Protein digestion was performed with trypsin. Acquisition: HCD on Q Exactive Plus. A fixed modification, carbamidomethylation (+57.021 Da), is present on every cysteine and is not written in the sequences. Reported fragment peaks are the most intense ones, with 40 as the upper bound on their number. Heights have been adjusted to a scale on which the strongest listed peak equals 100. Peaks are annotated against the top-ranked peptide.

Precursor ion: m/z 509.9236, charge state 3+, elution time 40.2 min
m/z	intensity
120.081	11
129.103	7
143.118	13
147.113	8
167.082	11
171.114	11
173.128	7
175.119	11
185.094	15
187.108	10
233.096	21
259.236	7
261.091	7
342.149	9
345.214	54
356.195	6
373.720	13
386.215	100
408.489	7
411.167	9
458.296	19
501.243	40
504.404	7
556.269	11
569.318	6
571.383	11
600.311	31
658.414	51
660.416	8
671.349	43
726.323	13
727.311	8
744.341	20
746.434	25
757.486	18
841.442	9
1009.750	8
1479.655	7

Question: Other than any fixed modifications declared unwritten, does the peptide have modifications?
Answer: No modifications to list.

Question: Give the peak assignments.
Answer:
y1	175.12
y3	386.22
y4	501.24
y5	600.31
y6	671.35
y8	841.44
b3	356.20
b5	556.27
b7	744.34
b7-H2O	726.32
b7-NH3	727.31
int GL-CO	143.12
int GL	171.11
int EM-CO	233.10
int EM	261.09

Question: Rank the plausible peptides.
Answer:
  QNLAEMGLAVDPNR, firm

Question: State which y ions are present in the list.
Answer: y1, y3, y4, y5, y6 and y8.

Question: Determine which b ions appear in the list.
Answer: b3, b5 and b7.

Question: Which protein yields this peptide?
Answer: Nucleolar protein 16 (NOP16, Q9Y3C1), residues 51 to 64.